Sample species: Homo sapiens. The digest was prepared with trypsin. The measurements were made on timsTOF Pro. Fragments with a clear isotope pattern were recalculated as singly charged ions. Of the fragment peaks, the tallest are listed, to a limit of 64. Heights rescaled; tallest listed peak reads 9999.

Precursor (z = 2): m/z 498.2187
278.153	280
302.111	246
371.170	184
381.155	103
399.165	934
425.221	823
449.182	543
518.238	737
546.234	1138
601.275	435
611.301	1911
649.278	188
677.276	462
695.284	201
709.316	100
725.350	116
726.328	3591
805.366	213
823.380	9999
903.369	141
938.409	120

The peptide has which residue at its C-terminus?
K, that is, lysine.

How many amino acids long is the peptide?
Number of residues: 8.

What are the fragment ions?
278.153 (y2), 425.221 (y3), 611.301 (y4), 726.328 (y5), 823.380 (y6), 938.409 (y7), 302.111 (int. N(+0.98)W), 399.165 (int. PN(+0.98)W), 449.182 (int. N(+0.98)WF), 546.234 (int. PN(+0.98)WF), 677.276 (int. PN(+0.98)WFM)

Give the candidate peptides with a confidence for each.
GDPN(+0.98)WFMK 98%

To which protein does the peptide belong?
Transgelin (TAGLN, Q01995), residues 147 to 154.

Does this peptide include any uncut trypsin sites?
No, none.

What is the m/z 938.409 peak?
For m/z 938.409, the assignment is y7: the last 7 residues (DPNWFMK), charge 1+.